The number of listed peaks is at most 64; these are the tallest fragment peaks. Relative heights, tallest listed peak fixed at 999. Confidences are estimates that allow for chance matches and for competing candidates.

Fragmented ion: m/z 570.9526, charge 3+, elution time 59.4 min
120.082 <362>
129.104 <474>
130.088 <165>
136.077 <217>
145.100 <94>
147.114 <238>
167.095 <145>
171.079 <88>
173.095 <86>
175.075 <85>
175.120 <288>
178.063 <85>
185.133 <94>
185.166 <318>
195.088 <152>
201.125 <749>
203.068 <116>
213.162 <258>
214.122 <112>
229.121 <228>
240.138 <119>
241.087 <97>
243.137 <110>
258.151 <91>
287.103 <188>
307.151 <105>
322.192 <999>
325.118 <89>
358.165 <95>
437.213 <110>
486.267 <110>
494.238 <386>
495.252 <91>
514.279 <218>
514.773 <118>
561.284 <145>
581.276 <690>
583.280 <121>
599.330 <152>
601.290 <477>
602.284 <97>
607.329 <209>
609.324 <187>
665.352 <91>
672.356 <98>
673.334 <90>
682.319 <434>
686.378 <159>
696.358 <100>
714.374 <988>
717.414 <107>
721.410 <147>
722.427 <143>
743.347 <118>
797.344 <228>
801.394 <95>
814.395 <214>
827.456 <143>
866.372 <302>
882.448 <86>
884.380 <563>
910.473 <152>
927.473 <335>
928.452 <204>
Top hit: DLEKDIISDTSGDFR
Confidence in the match: 99%
Formula: C72H115N19O29 | Intensity explained: 55% | Backbone bonds with an ion: 13 of 14 | Termini: one end was not made by the enzyme | Residues whose order the peaks leave open: D1-L2
Peak assignments:
120.082 <362> "immonium F"
129.104 <474> "?"
130.088 <165> "?"
136.077 <217> "?"
145.100 <94> "?"
147.114 <238> "?"
167.095 <145> "?"
171.079 <88> "?"
173.095 <86> "?"
175.075 <85> "?"
175.120 <288> "y(1)"
178.063 <85> "?"
185.133 <94> "?"
185.166 <318> "?"
195.088 <152> "?"
201.125 <749> "a(2)"
203.068 <116> "internal SD"
213.162 <258> "?"
214.122 <112> "?"
229.121 <228> "b(2)"
240.138 <119> "?"
241.087 <97> "?"
243.137 <110> "internal LE"
258.151 <91> "?"
287.103 <188> "?"
307.151 <105> "?"
322.192 <999> "y(2)"
325.118 <89> "?"
358.165 <95> "b(3)"
437.213 <110> "y(3)"
486.267 <110> "b(4)"
494.238 <386> "y(4)"
495.252 <91> "?"
514.279 <218> "?"
514.773 <118> "?"
561.284 <145> "?"
581.276 <690> "y(5)"
583.280 <121> "b(5)-H2O"
599.330 <152> "?"
601.290 <477> "b(5)"
602.284 <97> "?"
607.329 <209> "?"
609.324 <187> "?"
665.352 <91> "?"
672.356 <98> "?"
673.334 <90> "?"
682.319 <434> "y(6)"
686.378 <159> "a(6)"
696.358 <100> "b(6)-H2O"
714.374 <988> "b(6)"
717.414 <107> "?"
721.410 <147> "?"
722.427 <143> "?"
743.347 <118> "?"
797.344 <228> "y(7)"
801.394 <95> "?"
814.395 <214> "?"
827.456 <143> "b(7)"
866.372 <302> "y(8)-H2O"
882.448 <86> "?"
884.380 <563> "y(8)"
910.473 <152> "?"
927.473 <335> "?"
928.452 <204> "?"

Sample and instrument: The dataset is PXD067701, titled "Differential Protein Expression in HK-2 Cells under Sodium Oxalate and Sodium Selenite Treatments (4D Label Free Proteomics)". Source species: Homo sapiens. Peptides were generated by digestion with trypsin. The measurements used Q Exactive as the mass spectrometer and HCD for fragmentation.